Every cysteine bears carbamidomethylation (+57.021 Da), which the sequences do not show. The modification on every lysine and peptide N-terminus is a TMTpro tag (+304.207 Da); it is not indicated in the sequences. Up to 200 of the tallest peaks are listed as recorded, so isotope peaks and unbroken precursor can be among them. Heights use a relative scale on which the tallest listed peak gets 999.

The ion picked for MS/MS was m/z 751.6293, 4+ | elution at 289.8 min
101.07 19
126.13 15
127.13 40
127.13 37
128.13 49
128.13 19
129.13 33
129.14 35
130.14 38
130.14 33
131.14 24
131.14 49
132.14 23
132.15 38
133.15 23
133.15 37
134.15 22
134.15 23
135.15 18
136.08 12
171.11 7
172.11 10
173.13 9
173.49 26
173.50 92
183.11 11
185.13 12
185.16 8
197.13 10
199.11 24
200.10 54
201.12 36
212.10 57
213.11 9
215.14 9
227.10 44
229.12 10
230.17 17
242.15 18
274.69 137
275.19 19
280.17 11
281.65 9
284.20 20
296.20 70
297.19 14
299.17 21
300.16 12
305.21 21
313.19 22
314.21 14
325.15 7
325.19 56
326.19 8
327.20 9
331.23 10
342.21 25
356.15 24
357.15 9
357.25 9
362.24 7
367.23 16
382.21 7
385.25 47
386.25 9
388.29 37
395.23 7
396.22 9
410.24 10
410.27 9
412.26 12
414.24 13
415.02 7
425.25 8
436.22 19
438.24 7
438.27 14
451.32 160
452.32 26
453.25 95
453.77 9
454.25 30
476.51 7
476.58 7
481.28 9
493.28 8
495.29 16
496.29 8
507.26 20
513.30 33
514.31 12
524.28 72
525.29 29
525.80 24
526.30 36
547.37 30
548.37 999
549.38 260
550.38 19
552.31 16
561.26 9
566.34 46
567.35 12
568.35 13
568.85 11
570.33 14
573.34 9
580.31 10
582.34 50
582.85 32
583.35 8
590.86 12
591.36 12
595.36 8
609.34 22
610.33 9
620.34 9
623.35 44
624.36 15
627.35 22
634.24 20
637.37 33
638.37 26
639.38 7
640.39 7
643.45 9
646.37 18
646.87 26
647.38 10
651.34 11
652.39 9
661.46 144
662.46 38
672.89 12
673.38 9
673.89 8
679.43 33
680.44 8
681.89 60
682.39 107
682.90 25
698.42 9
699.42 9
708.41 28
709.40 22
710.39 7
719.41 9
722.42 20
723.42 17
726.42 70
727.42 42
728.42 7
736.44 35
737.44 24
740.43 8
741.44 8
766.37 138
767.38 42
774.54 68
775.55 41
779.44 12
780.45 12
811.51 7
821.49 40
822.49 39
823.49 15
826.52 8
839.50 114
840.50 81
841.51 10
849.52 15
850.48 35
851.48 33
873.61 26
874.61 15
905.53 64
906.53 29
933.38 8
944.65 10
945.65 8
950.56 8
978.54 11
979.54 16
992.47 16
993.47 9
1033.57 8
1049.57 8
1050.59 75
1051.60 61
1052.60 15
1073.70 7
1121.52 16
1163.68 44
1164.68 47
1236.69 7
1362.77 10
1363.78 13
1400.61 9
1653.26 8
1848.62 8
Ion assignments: 451.32: y1+ +K; 566.34: y2+ +D; 679.43: y3+ +I; 905.53: y5+ +PE; 362.24: b1+ +G; 493.28: b2+ +M; 580.31: b3+ +S; 651.34: b4+ +A; 766.37: b5+ +D; 992.47: b7+ +PE; 1121.52: b8+ +E; 396.22: y4-NH3++; 552.31: a3+; 623.35: a4+; 136.08: imm Y; 305.21: cleaved tag; 126.13: tag reporter; 127.13: tag reporter; 127.13: tag reporter; 128.13: tag reporter; 128.13: tag reporter; 129.13: tag reporter; 129.14: tag reporter; 130.14: tag reporter; 130.14: tag reporter; 131.14: tag reporter; 131.14: tag reporter; 132.14: tag reporter; 132.15: tag reporter; 133.15: tag reporter; 133.15: tag reporter; 134.15: tag reporter; 134.15: tag reporter; 135.15: tag reporter; 452.32: y1+ M+1; 567.35: y2+ M+1; 624.36: a4+ M+1; 680.44: y3+ M+1; 767.38: b5+ M+1; 906.53: y5+ M+1; 993.47: b7+ M+1
ID: GMSADPEEYDLADLSSLPEIDK [good, 90%]
PTMs: only the fixed ones; Molecular formula: C118[13C]14H209N25[15N]4O47S; Matched intensity: 21%; Cleavages seen: 11 of 21; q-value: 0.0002; Protein match: NADPH--cytochrome P450 reductase (Por, P37040); Position in protein: 109-130

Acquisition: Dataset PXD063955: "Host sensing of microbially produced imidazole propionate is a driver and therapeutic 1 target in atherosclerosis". The sample is from Mus musculus. For digestion, trypsin was used. Mass spectrometer: Orbitrap Fusion. Fragmentation method: HCD.